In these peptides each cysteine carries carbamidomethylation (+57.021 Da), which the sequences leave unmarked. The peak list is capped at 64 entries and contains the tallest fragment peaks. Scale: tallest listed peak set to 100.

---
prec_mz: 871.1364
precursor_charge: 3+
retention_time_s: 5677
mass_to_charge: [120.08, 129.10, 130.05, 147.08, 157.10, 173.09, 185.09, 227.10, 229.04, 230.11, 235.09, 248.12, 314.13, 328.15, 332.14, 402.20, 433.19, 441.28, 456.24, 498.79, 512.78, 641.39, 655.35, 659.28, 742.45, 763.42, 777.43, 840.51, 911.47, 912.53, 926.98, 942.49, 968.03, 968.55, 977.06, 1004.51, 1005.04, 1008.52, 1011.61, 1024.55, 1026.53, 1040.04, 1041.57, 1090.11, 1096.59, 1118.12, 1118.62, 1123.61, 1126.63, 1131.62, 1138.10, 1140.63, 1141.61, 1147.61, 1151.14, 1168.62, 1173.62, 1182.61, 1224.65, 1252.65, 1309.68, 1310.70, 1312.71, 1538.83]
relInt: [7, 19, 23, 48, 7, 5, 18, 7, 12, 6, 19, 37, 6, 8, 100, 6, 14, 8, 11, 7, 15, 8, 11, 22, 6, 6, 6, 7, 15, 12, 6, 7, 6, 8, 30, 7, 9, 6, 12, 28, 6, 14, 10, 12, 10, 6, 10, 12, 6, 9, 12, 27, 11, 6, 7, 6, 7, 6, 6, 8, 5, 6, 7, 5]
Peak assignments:
b2-H2O++ 120.08
y1-H2O 130.05
internal PS-CO 157.10
internal PS 185.09
internal EP 227.10
y2 235.09
y3-H2O 314.13
y3 332.14
y4 433.19
b4 441.28
b6 641.39
y6 659.28
b7 742.45
b16++ 840.51
b18++ 912.53
y18-NH3++ 926.98
b19-NH3++ 968.55
b19++ 977.06
b10 1011.61
b21++ 1090.11
b22-H2O++ 1131.62
b22++ 1140.63
Possible identities:
1. KQIASLTGLVQSALLRGSEPETPSE, probability 0.90
Calculated mass: 2610.3865 Da; Intensity explained: 46%; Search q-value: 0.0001; Taxon: Homo sapiens; Observed mass: 2610.387 Da; Order taken from the database: K1-A4, S5-L6, G8-V10, Q11-R16, G17-S18, P20-E21, S24-E25
Another precursor seems to contribute: KVIHDNFGIVEGLM[Oxidation]TTVHAITATQ/3 at m/z 871.12, with y1 147.08, y2 248.12, b8 911.47, b9 1024.55, b10 1123.61, b12 1309.68

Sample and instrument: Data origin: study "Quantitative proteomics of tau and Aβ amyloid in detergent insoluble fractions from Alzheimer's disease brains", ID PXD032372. The biological material was derived from Homo sapiens. Conditions of this sample: material: frontal cortex; clinical group: Alzheimer's disease. The digest was prepared with Lys-N. The mass spectrometer used was Orbitrap Eclipse, with HCD as the fragmentation method.